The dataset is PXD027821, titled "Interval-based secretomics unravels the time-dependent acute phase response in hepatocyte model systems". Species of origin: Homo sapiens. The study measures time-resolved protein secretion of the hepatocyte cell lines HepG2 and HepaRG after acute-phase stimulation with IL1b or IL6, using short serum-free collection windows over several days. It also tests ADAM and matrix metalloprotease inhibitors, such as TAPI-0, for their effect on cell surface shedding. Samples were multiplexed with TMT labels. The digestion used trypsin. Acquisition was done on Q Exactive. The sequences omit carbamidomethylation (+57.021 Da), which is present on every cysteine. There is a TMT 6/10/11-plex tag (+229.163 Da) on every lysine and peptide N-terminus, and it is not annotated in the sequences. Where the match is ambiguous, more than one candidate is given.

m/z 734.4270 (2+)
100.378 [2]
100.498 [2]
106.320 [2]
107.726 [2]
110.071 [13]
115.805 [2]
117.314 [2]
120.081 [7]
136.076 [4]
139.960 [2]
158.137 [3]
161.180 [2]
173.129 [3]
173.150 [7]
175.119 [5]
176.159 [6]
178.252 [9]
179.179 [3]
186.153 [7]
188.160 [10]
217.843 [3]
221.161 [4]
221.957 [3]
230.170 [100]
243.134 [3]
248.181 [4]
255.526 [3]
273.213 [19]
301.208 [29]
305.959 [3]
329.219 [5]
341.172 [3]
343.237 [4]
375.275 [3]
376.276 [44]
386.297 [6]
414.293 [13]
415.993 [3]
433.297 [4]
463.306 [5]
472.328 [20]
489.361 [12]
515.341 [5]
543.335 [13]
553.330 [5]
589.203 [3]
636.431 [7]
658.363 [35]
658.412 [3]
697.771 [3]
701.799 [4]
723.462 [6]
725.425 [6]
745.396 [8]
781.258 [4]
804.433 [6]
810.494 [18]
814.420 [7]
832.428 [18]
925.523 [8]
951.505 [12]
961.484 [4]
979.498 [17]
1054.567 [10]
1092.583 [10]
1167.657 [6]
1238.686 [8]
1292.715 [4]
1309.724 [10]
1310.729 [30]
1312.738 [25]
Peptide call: ALEDSSFLK (confident, 99%)
Elemental formula: C61[13C]8H112N12[15N]2O20 | Precursor mass error: +0.5 ppm | Bond coverage: 8 of 8 | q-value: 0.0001 | From protein: LIM domain only protein 7 (LMO7, Q8WWI1) | Location: 207-215 | Order not shown by the fragments: none
Labelled peaks:
y1+ +K: 376.276
y2+ +L: 489.361
y3+ +F: 636.431
y4+ +S: 723.462
y5+ +S: 810.494
y6+ +D: 925.523
y7+ +E: 1054.567
y8+ +L: 1167.657
b1+ +A: 301.208
b2+ +L: 414.293
b3+ +E: 543.335
b4+ +D: 658.363
b5+ +S: 745.396
b6+ +S: 832.428
b7+ +F: 979.498
b8+ +L: 1092.583
b6-H2O+: 814.420
b7-H2O+: 961.484
a1+: 273.213
a2+: 386.297
a3+: 515.341
a6+: 804.433
a7+: 951.505
prec-H2O++: 725.425
LE internal: 243.134
immonium F: 120.081
tag ion: 230.170